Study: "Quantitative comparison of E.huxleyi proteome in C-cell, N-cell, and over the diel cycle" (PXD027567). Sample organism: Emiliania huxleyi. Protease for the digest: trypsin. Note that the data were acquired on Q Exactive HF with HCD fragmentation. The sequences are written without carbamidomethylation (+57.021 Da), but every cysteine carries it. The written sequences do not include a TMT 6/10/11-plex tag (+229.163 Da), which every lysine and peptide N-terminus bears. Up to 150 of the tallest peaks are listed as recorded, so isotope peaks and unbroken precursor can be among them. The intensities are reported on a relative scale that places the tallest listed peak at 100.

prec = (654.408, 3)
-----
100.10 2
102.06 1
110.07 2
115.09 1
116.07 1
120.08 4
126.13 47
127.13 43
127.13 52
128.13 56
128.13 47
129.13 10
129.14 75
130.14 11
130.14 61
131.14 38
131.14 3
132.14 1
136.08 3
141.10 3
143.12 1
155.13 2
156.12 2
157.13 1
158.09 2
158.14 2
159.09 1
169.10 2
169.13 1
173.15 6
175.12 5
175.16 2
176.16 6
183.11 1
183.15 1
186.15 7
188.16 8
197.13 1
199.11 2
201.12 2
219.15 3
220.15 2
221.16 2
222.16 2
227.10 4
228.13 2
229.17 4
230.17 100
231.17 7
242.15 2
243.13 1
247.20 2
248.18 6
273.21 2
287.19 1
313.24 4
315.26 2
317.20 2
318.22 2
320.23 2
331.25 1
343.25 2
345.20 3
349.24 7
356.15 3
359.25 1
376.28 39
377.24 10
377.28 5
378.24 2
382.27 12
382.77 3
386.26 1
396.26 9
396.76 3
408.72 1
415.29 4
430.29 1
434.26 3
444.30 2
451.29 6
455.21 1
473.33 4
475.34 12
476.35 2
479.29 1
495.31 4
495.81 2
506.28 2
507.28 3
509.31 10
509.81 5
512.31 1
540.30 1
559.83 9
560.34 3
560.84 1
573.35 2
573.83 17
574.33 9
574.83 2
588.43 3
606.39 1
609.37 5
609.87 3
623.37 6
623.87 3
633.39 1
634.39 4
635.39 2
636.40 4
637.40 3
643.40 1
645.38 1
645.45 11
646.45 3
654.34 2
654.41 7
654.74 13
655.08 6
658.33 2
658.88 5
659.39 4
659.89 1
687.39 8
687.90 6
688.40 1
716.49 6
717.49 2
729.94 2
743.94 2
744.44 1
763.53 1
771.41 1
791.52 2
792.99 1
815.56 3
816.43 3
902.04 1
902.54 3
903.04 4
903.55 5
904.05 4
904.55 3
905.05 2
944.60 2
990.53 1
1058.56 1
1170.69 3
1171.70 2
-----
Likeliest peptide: FGKPEEVAGLVK
ID confidence: very strong, 99%
Not ruled out: none in contention
PTMs: only the fixed ones
Elemental formula: C83[13C]12H156N17[15N]3O23
Calculated monoisotopic mass: 1960.1966 Da
Backbone bonds with an ion: 10 of 11
Protein match: 3-oxoacyl-[acyl-carrier-protein] reductase (EMIHUDRAFT_438770, R1CUW5)
Neutral mass: 1960.202 Da
Order taken from the database: P4-E5
Annotated peaks:
102.06	imm(E)
120.08	imm(F)
126.13	reporter ion
127.13	reporter ion
127.13	reporter ion
128.13	reporter ion
128.13	reporter ion
129.13	reporter ion
129.14	reporter ion
130.14	reporter ion
130.14	reporter ion
131.14	reporter ion
131.14	reporter ion
132.14	reporter ion M+1
228.13	internal-VAG
230.17	whole tag
231.17	whole tag M+1
242.15	internal-AGL
349.24	a1
356.15	internal-PEE
359.25	y1-NH3
376.28	y1
377.24	b1
377.28	y1 M+1
378.24	b1 M+1
396.26	b3 2+
396.76	b3 2+ M+1
434.26	b2
455.21	internal-PEEV
475.34	y2
476.35	y2 M+1
509.31	b5 2+
509.81	b5 2+ M+1
573.83	b6 2+
574.33	b6 2+ M+1
574.83	b6 2+ M+2
588.43	y3
623.37	b7 2+
623.87	b7 2+ M+1
645.45	y4
646.45	y4 M+1
654.41	parent 3+
654.74	parent 3+ M+1
655.08	parent 3+ M+2
658.88	b8 2+
659.39	b8 2+ M+1
659.89	b8 2+ M+2
687.39	b9 2+
687.90	b9 2+ M+1
688.40	b9 2+ M+2
716.49	y5
717.49	y5 M+1
743.94	b10 2+
744.44	b10 2+ M+1
763.53	a3
791.52	b3
792.99	y11 2+
815.56	y6
944.60	y7
1170.69	y9
1171.70	y9 M+1